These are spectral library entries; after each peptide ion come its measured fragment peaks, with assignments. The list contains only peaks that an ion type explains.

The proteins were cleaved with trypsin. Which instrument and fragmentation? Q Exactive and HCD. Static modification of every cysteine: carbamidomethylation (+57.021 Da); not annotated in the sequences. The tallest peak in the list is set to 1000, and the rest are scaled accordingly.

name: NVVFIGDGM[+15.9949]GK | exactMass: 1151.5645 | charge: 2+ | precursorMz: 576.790
# mass;RelativeIntensity;ion
84.081;89;K-NH3 immonium
86.097;469;L/I immonium
87.055;68;a1
88.039;60;D immonium
120.081;386;F immonium
129.103;136;y1-H2O
130.087;41;y1-NH3
147.113;55;y1
186.124;652;a2
187.109;1000;y2-NH3
214.119;409;b2
313.186;228;b3
408.191;81;y4
516.241;94;y6-CH4SO
580.243;189;y6
629.329;73;y7-CH4SO
693.326;54;y7
776.395;98;y8-CH4SO
840.396;154;y8
875.470;72;y9-CH4SO
939.463;51;y9
940.459;54;y9 iso1
END
Conf.: firm, 99%

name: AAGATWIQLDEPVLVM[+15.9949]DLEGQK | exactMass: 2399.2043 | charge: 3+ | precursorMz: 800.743
# mass;RelativeIntensity;ion
200.103;165;b3
310.214;320;int. PVL
332.192;521;y3
401.219;184;int. TWI
461.235;195;y4
540.255;303;b6-H2O
574.323;381;y5
653.340;357;b7-H2O
671.348;447;b7
689.349;304;y6
772.382;620;y7-CH4SO
836.375;768;y7
871.446;661;y8-CH4SO
912.489;385;b9
935.448;875;y8
984.528;437;y9-CH4SO
1048.528;1000;y9
1156.563;372;b11
1157.564;505;b11 iso1
1244.651;364;y11
1352.684;303;b13
END
Conf.: firm, 99%